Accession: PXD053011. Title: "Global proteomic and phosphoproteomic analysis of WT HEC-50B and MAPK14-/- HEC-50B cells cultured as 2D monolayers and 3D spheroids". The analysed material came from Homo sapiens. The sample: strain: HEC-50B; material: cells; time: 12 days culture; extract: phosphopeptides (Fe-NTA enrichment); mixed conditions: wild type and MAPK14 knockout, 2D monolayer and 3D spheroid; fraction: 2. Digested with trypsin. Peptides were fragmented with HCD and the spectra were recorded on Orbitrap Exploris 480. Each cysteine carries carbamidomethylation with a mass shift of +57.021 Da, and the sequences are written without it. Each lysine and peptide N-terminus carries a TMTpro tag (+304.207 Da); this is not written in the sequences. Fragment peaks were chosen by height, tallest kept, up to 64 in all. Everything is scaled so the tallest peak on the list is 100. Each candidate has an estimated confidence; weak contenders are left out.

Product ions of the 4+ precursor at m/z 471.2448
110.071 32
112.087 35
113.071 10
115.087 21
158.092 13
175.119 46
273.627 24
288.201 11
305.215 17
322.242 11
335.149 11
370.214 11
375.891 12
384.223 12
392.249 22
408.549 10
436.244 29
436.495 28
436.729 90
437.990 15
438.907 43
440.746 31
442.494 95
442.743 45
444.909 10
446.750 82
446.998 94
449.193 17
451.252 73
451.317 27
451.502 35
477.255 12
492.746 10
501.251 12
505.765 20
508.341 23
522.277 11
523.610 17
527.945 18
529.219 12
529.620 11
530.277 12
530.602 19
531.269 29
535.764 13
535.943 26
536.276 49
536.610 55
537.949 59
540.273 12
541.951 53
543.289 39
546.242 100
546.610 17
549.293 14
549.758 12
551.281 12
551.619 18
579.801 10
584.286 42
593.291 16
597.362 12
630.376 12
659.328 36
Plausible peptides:
- RRPS[+79.9663]EGRLPNCR: 99%
Chemical formula: C67[13C]7H130N27[15N]2O24PS | Matched intensity: 37% | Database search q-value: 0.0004 | Measured neutral mass: 1880.950 Da | Order not fixed by the main ion series: R1-S4, G6-R7
Assigned peaks: y4 546.24, prec-H3PO4^4 13C 447.00, y7^2 436.73, prec-H3PO4^4 446.75, y1 175.12, y10-H3PO4^2 584.29, y5 659.33, imm R-NH3 112.09, y4^2 273.63, b4-H3PO4^2 392.25, y3 449.19, tag ion 305.22, y9-H3PO4^2 535.76, y1-NH3 158.09, y4-NH3 529.22, y8^2 501.25, y2 335.15, b7^3 408.55